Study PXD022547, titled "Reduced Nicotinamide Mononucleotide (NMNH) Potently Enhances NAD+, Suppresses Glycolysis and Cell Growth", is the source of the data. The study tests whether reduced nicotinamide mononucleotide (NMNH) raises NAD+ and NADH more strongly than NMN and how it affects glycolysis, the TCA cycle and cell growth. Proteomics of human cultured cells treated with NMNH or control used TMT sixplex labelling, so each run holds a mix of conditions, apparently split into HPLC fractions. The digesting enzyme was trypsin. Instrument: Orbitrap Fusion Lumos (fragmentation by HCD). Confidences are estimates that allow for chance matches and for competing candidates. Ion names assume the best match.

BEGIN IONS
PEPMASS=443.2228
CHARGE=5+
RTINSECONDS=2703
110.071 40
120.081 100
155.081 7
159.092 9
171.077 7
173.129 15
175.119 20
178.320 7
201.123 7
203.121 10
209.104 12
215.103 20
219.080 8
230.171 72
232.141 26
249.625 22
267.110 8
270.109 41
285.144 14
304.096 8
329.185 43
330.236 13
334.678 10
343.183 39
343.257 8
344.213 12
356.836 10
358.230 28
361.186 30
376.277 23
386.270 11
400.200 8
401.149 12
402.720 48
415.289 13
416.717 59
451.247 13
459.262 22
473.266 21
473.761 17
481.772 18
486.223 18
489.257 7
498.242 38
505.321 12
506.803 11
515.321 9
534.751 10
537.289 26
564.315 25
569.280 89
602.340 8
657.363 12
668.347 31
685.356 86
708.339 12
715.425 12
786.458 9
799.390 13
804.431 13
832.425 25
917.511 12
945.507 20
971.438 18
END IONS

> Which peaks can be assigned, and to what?
110.071 Imm-H
120.081 Imm-F
155.081 int PG
175.119 y(1)
209.104 int AH
232.141 y(2)
249.625 y(4)^2+
267.110 int HE
270.109 int PGD
285.144 y(5)^2+
304.096 int GDM
334.678 y(6)^2+
343.183 b(5)^2+
356.836 y(10)^3+
361.186 y(3)
400.200 y(7)^2+
401.149 int PGDM
416.717 b(6)^2+
451.247 b(3)
486.223 y(9)^2+
498.242 y(4)
534.751 y(10)^2+
537.289 b(8)^2+
569.280 y(5)
657.363 a(5)
668.347 y(6)
685.356 b(5)
799.390 y(7)
804.431 a(6)
832.425 b(6)
917.511 a(7)
945.507 b(7)
971.438 y(9)

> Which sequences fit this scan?
FFRPHFLQAPGDMVAHEGR [firm]

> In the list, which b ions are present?
b3, b5, b6, b7 and b8.

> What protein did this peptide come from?
Myopalladin (MYPN, Q86TC9), residues 1070 to 1088.